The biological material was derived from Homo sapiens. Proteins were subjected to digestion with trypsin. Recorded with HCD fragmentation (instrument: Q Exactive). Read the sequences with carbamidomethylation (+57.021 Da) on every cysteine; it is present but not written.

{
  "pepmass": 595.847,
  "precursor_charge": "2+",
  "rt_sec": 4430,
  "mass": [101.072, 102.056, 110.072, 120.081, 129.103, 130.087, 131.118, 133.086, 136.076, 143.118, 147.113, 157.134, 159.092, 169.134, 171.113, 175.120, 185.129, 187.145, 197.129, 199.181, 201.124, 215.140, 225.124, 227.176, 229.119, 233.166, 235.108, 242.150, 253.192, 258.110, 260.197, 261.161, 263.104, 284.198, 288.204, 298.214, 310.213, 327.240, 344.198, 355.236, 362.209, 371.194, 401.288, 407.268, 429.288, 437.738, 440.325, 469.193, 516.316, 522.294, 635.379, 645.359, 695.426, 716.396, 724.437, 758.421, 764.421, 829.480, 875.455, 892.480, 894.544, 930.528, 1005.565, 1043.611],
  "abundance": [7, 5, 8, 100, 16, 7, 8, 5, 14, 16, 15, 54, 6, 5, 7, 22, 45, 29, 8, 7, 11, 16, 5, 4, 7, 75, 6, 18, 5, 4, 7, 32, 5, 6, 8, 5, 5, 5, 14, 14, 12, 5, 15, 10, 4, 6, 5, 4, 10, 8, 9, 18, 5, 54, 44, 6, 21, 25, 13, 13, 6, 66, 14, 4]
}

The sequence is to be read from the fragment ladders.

The neutral mass is 1189.679 Da for the 2+ precursor at m/z 595.847.

y ions in order from the C-terminus, measured from water plus a proton (19.018):
y1 175.120: +156.102 = R
y2 288.204: +113.084 = L/I
y3 401.288: +113.084 = L/I
y4 516.316: +115.028 = D
y5 645.359: +129.043 = E
y6 716.396: +71.037 = A
y7 829.480: +113.084 = L/I
y8 930.528: +101.048 = T
y9 1043.611: +113.083 = L/I
Remainder from the last y ion to MH+: 147.08 = F

b ions in order from the N-terminus, measured from a proton (1.007):
b2 261.161: +260.154 = a mass that would fit F + L/I
b3 362.209: +101.048 = T

FLTLAEDILR is the matched peptide, and its calculated mass is 1189.671 Da. The mass differences alone cannot distinguish L from I.

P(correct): 99%
Ions assigned: 102.056: immonium E, 120.081: immonium F, 157.134: int LA-CO, 175.120: y1, 185.129: int LA, 187.145: int LT-CO, 197.129: int LT-H2O, 199.181: int IL-CO, 201.124: int DI-CO, 215.140: int LT, 227.176: int IL, 229.119: int DI, 233.166: a2, 261.161: b2, 288.204: y2, 344.198: b3-H2O, 362.209: b3, 401.288: y3, 516.316: y4, 645.359: y5, 716.396: y6, 829.480: y7, 930.528: y8, 1043.611: y9